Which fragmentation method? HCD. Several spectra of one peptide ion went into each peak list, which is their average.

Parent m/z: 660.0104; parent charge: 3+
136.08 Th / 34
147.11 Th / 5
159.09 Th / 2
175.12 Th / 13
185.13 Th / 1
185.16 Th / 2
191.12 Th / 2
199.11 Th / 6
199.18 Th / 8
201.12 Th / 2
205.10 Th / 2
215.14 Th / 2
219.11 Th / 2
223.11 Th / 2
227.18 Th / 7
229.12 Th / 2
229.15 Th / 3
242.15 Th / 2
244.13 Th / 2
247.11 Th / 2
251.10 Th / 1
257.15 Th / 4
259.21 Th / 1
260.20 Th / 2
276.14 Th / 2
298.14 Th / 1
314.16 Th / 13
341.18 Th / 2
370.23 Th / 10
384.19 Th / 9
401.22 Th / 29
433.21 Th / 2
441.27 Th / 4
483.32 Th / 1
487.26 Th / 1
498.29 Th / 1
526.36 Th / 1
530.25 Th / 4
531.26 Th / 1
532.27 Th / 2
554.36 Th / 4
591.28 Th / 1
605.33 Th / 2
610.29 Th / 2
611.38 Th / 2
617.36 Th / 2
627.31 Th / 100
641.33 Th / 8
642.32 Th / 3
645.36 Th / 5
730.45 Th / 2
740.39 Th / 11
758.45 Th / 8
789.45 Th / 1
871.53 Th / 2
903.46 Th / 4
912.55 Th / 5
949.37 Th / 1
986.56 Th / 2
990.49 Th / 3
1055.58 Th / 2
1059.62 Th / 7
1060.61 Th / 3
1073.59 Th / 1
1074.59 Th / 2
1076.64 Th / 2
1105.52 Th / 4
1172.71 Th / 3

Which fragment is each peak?
175.12 -> y1 +R, 401.22 -> y3 +PE, 627.31 -> y5 +PE, 314.16 -> y5++, 740.39 -> y6 +I, 903.46 -> y7 +Y, 990.49 -> y8 +S, 1105.52 -> y9 +D, 227.18 -> b2 +IL, 384.19 -> y3-NH3, 610.29 -> y5-NH3, 199.18 -> a2, 185.13 -> int LA, 201.12 -> int LD-CO, 205.10 -> int GF, 223.11 -> int SY-CO, 229.12 -> int LD, 242.15 -> int LAG, 251.10 -> int SY, 276.14 -> int AGF, 433.21 -> int GFLD, 136.08 -> immonium Y

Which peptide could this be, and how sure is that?
1. ILE(+15.99)LAGFLDSYIPEPER | near certain, 99%

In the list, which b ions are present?
b2.

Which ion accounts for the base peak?
It is y5 at m/z 627.31: the last 5 residues (PEPER), charge 1+.